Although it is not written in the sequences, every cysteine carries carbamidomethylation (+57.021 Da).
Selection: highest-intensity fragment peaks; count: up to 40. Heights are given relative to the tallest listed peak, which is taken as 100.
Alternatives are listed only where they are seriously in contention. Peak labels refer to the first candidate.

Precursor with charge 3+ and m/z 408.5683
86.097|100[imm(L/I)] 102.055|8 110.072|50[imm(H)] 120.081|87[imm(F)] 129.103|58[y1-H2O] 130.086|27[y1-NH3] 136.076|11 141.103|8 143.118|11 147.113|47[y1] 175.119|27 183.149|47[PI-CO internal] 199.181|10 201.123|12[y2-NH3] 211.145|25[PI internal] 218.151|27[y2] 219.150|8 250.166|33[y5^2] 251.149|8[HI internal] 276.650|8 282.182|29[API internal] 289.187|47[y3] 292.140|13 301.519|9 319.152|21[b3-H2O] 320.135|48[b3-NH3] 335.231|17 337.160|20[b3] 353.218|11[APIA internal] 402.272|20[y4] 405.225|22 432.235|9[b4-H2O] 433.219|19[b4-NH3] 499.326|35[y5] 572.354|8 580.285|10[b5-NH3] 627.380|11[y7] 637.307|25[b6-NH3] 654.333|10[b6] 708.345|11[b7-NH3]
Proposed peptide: QAHIFGAPIAAK, firm
Modifications: none
Molecular formula: C57H90N16O14
Mass error: +0.7 ppm
Intensity explained: 84%
Bond coverage: 8 of 11
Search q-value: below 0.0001

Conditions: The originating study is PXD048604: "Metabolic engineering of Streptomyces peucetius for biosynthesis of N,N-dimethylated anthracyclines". Biological source: Streptomyces peucetius subsp. caesius. Digest: trypsin. These are HCD spectra acquired on Q Exactive HF.